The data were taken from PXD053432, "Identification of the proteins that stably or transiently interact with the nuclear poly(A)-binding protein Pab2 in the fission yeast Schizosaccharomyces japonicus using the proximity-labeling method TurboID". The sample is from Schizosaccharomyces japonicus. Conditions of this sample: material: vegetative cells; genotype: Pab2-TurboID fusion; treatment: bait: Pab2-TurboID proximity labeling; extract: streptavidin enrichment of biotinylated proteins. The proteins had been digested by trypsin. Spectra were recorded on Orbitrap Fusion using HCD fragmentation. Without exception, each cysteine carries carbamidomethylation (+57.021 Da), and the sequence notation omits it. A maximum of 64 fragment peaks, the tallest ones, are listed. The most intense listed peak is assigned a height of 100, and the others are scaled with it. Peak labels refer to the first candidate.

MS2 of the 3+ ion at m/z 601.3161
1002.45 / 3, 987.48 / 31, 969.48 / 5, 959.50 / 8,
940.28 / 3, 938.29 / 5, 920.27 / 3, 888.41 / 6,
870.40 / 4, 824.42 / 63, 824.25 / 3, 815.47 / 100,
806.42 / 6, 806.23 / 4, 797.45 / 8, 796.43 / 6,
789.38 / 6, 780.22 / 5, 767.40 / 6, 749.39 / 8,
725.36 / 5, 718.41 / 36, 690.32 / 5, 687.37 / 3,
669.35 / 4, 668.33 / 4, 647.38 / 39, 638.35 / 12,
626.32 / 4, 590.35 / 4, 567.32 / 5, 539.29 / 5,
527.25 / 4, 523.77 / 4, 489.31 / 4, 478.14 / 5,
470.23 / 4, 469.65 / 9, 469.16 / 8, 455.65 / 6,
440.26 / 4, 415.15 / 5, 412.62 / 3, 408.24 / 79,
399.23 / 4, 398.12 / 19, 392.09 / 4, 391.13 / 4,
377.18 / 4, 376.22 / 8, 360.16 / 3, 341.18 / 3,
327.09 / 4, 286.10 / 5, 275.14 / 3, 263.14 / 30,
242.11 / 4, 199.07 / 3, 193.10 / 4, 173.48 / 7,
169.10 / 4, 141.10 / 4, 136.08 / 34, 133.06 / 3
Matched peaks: y3 (376.22) | y4 (489.31) | y5 (590.35) | y6 (647.38) | y7 (718.41) | y8 (815.47) | y8++ (408.24) | b6 (567.32) | b7 (638.35) | b8 (767.40) | b9 (824.42) | b10 (987.48) | y8-H2O (797.45) | y8-H2O++ (399.23) | b8-H2O (749.39) | b9-H2O (806.42) | b10-H2O (969.48) | a9 (796.43) | a10 (959.50) | PA-CO internal (141.10) | PA internal (169.10) | PTAA internal (341.18) | PAGTI internal (440.26) | PTAAE internal (470.23) | PTAAEG internal (527.25) | PTPTAA internal (539.29) | imm. Y (136.08)
Best hit: VPTPTAAEGYPAGTITQK
Posterior probability: 0.99
Not ruled out: n/a
PTMs: none
Theoretical neutral mass: 1800.9258 Da
Mass error: +0.4 ppm
Cleavages seen: 10 of 17
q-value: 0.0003
Observed mass: 1800.926 Da
Order not fixed by the main ion series: V1-A6, T16-K18